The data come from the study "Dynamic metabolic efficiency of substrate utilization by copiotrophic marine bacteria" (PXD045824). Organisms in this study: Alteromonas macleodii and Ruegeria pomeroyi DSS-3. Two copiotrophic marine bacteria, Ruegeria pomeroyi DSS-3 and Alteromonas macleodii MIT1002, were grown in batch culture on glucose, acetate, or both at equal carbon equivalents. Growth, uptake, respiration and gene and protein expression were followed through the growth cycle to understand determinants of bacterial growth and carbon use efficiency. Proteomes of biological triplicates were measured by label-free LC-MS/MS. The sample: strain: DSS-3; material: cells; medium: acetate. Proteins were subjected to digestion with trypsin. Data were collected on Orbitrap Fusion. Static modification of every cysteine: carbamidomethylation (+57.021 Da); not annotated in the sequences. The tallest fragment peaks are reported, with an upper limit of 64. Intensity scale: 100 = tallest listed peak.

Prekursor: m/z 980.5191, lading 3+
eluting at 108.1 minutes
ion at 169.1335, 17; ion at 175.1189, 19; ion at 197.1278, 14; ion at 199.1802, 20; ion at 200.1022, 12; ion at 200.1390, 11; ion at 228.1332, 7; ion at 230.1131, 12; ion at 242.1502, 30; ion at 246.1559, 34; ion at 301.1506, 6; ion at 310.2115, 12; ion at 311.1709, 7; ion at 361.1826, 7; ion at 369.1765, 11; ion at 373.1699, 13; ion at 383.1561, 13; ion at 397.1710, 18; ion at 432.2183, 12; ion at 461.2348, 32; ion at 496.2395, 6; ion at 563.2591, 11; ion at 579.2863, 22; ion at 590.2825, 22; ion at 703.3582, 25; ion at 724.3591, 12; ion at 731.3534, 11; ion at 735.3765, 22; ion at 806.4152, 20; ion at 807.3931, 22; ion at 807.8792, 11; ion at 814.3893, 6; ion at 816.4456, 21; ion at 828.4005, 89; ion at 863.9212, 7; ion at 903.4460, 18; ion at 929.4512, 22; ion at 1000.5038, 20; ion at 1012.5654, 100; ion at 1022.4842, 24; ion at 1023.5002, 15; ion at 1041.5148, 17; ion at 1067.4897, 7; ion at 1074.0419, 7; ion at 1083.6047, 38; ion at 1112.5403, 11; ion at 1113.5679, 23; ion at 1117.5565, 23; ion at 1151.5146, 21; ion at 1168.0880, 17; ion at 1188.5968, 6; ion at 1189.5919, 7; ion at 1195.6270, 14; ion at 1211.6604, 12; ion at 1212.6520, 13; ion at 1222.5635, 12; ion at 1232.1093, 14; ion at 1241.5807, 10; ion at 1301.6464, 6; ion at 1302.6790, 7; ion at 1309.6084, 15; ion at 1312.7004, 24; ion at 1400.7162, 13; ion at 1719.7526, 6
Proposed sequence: LLN[Ammonia-loss]GEVDYKSQAVNLTQAPVLLEGQEK (outside chance, 30%)
Annotation:
461.2348  y(4)
590.2825  y(5)
703.3582  y(6)
816.4456  y(7)
1012.5654  y(9)
1083.6047  y(10)
1211.6604  y(11)
1312.7004  y(12)
724.3591  b(7)
1301.6464  b(12)
1400.7162  b(13)
199.1802  a(2)
301.1506  internal TQA
310.2115  internal PVL
383.1561  internal N[Ammonia-loss]GEV
397.1710  internal LN[Ammonia-loss]GE